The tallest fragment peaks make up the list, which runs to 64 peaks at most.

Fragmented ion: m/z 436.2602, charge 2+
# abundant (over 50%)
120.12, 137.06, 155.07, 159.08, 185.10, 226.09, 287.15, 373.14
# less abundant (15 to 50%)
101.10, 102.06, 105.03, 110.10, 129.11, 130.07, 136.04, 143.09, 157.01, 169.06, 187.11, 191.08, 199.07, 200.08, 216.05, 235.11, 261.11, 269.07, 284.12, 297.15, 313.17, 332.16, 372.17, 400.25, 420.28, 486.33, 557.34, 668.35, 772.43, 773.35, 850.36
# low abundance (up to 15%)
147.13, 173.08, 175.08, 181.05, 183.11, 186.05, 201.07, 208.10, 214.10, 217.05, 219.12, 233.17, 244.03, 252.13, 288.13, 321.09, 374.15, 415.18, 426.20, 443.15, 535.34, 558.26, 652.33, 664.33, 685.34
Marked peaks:
  155.07 y1
  226.09 y2
  373.14 y3
  486.33 y4
  557.34 y5
  685.34 y6
  772.43 y7
  187.11 b2
  137.06 y1-H2O
  208.10 y2-H2O
  668.35 y6-NH3
  169.06 b2-H2O
  297.15 b3-H2O
  159.08 a2
  287.15 a3
  120.12 immonium F
  374.15 y3 M+1
  558.26 y5 M+1
  773.35 y7 M+1
Ranking:
  VSQALFAK[Label:13C(6)15N(2)], 99%
Mods: a heavy SILAC label on K8; Mass error: +0.5 ppm; Residues the ladder does not order: none

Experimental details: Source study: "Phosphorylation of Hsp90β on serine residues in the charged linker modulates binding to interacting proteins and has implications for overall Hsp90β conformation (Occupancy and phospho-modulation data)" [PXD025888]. Derived from Homo sapiens. The instrument was Orbitrap Fusion. Expect fragment mass errors of up to 0.5 m/z.